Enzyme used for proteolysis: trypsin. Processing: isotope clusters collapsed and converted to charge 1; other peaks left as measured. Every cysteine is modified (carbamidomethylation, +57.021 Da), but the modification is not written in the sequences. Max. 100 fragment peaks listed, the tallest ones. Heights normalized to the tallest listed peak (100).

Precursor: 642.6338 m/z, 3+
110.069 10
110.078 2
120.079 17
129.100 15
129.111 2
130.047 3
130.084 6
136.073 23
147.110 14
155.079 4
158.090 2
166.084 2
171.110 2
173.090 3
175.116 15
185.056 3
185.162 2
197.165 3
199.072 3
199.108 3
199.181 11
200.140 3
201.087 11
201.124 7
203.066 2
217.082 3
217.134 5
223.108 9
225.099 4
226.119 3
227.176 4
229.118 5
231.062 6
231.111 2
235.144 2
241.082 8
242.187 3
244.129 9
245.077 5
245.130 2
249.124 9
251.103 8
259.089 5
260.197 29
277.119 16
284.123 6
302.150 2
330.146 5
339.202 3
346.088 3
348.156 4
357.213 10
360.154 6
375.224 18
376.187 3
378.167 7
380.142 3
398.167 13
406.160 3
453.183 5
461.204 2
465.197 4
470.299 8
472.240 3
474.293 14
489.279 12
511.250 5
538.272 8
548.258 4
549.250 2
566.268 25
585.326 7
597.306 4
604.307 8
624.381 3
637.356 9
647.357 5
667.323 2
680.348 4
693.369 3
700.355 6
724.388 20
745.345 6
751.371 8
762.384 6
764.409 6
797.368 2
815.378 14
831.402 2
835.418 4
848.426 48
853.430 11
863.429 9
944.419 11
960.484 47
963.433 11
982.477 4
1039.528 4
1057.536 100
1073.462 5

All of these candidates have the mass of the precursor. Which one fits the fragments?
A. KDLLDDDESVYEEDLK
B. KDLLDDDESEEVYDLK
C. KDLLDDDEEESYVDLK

Option: C; peptide: KDLLDDDEEESYVDLK.

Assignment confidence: 99%
Marked peaks:
- 130.084: y1-NH3
- 136.073: Imm-Y
- 147.110: y1
- 226.119: b2-H2O
- 242.187: y2-H2O
- 244.129: b2
- 260.197: y2
- 339.202: b3-H2O
- 346.088: internal DDD
- 357.213: b3
- 375.224: y3
- 378.167: internal YVD
- 465.197: internal SYVD
- 470.299: b4
- 474.293: y4
- 585.326: b5
- 637.356: y5
- 700.355: b6
- 724.388: y6
- 797.368: b7-H2O
- 815.378: b7
- 835.418: y7-H2O
- 853.430: y7
- 944.419: b8
- 982.477: y8
- 1073.462: b9